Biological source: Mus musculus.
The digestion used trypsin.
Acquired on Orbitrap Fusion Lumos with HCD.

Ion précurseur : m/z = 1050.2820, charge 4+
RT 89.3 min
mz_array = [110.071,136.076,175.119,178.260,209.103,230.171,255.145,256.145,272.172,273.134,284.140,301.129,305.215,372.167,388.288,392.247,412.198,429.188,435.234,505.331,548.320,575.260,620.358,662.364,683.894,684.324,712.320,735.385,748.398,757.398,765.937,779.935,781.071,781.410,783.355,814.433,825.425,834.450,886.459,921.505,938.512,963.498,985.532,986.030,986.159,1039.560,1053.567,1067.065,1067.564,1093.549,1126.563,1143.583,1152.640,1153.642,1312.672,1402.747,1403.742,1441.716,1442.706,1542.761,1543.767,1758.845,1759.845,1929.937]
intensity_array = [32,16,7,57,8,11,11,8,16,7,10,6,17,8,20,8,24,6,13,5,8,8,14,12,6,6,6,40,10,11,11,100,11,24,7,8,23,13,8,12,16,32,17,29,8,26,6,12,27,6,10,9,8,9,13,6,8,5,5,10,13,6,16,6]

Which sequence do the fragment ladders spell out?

A neutral mass of 4197.099 Da follows from the precursor at m/z 1050.2820 with charge 4+.

The y series is read from the C-terminus and starts from water plus a proton (19.018):
y1 175.119: +156.101 = R
y2 272.172: +97.053 = P
y3 435.234: +163.062 = Y
y4 548.320: +113.086 = L/I
y5 662.364: +114.044 = N
y6 825.425: +163.061 = Y
y7 938.512: +113.087 = L/I
y8 1039.560: +101.048 = T
y9 1152.640: +113.080 = L/I
y10 1312.672: +160.032 = C(+57.02)
y11 1441.716: +129.044 = E
y12 1542.761: +101.045 = T
y14 1758.845: +216.084 = a gap, perhaps D + T, or E + S
MH+ exceeds the last y ion by 2439.26, corresponding to a gap (residues unknown)

Take a proton (1.007) as the start and read the b series from the N-terminus:
b1 392.247: +391.240 = S with the terminal +304.21
b2 505.331: +113.084 = L/I
b3 620.358: +115.027 = D
b4 735.385: +115.027 = D
b5 834.450: +99.065 = V
b6 963.498: +129.048 = E
b7 1126.563: +163.065 = Y

From b 1126.563, y 1758.845 and the neutral mass: 1313.71 = a gap (residues unknown)

Partial sequence: [+304.2071]-SLDDVEY<1313.71><216.084>TEC[+57.0215]LTLYNLYPR. L stands for leucine or isoleucine, which have the same mass.

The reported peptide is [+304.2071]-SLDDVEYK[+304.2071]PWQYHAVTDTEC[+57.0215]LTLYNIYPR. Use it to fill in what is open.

1313.71 = K[+304.2071]PWQYHAV (calculated 1313.721)
216.084 = TD (calculated 216.075)
Total: 4197.101 Da calculated, 4197.099 Da from the precursor.

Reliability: 99%
Labelled peaks: 175.119 (y1), 272.172 (y2), 435.234 (y3), 548.320 (y4), 662.364 (y5), 825.425 (y6), 938.512 (y7), 1039.560 (y8), 1152.640 (y9), 1312.672 (y10), 1441.716 (y11), 1542.761 (y12), 1758.845 (y14), 392.247 (b1), 505.331 (b2), 620.358 (b3), 735.385 (b4), 834.450 (b5), 963.498 (b6), 1126.563 (b7), 779.935 (b8^2), 921.505 (b10^2), 985.532 (b11^2), 1067.065 (b12^2), 757.398 (b13^3), 781.071 (b14^3), 255.145 (y2-17), 209.103 (HA internal), 256.145 (PW-28 internal), 273.134 (YH-28 internal), 284.140 (PW internal), 301.129 (YH internal), 372.167 (YHA internal), 412.198 (PWQ internal), 429.188 (QYH internal), 575.260 (PWQY internal), 712.320 (PWQYH internal), 783.355 (PWQYHA internal), 110.071 (imm H), 136.076 (imm Y), 305.215 (cleaved tag), 781.410 (b14^3 M+1), 986.030 (b11^2 M+1), 1067.564 (b12^2 M+1), 1153.642 (y9 M+1), 1543.767 (y12 M+1)